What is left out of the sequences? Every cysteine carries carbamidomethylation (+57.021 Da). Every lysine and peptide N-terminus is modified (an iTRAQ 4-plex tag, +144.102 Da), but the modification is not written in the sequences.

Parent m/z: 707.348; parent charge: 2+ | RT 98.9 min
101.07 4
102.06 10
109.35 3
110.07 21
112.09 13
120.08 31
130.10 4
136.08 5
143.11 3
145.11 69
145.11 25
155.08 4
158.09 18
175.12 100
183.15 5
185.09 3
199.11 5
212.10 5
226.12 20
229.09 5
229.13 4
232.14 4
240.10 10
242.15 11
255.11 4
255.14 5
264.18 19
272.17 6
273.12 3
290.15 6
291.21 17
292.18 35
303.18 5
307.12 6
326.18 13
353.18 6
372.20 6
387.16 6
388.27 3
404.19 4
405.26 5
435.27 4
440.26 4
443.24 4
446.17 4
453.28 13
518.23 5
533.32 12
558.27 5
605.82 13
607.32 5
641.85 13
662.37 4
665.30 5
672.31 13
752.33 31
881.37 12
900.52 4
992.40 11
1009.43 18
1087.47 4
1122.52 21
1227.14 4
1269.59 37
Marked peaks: 101.07 -> imm(Q); 102.06 -> imm(E); 112.09 -> imm(R-NH3); 120.08 -> imm(F); 145.11 -> intact tag; 158.09 -> y1-NH3; 175.12 -> y1; 229.09 -> int. NN; 242.15 -> int. LQ; 264.18 -> a1; 273.12 -> y2-NH3; 290.15 -> y2; 292.18 -> b1; 387.16 -> y3-NH3; 404.19 -> y3; 405.26 -> b2; 518.23 -> y4; 533.32 -> b3; 662.37 -> b4; 665.30 -> y5; 752.33 -> y6; 881.37 -> y7; 992.40 -> y8-NH3; 1009.43 -> y8; 1122.52 -> y9
Peptide: FLQESFNNDR
ID confidence: very high
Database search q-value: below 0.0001
Residues the ladder does not order: none

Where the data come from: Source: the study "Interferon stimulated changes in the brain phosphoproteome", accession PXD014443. organism=Mus musculus. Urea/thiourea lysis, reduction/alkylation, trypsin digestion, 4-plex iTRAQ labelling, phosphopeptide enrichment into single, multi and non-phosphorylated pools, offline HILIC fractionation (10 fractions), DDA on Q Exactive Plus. Sample details: material: primary astrocytes; extract: singly phosphorylated peptides; fraction: 2. Protease for the digest: trypsin.